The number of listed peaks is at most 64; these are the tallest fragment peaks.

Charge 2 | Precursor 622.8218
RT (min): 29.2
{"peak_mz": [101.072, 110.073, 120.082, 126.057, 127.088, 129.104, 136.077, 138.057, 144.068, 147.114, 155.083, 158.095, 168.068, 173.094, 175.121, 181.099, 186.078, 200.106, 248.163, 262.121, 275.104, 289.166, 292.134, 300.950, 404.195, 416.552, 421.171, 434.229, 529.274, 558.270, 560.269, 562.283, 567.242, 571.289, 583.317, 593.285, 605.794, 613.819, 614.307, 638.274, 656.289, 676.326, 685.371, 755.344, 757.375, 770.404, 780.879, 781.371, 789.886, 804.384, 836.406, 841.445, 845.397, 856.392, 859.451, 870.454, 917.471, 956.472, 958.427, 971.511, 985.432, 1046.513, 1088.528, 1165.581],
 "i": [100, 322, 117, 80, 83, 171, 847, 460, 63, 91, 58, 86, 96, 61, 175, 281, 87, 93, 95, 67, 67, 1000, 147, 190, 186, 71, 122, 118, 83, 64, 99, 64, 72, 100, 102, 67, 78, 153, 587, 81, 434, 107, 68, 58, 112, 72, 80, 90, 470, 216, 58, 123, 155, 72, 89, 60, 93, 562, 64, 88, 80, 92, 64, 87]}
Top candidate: RMSANPIAN(deam)GGR (confidence 0.99)
Molecular formula: C49H85N19O17S
Explained intensity: 32%
Bonds covered: 7 of 11
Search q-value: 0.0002
Order not fixed by the main ion series: M2-S3, A4-N5, P6-I7
Marked peaks:
- y1-NH3, 158.095
- y1, 175.121
- y3, 289.166
- y4, 404.195
- b5, 560.269
- y6-NH3, 571.289
- p-H2O 2+, 613.819
- p-NH3 2+, 614.307
- y7, 685.371
- b7, 770.404
- b8, 841.445
- y9, 870.454
- b9, 956.472
- y11, 1088.528

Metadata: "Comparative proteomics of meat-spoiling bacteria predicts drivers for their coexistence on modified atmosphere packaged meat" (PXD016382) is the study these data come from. Sample conditions: material: bacterial cells; medium: meat simulation medium; time: exponential growth phase. The proteins had been digested by trypsin. Precursors were fragmented using HCD; instrument: Q Exactive HF-X.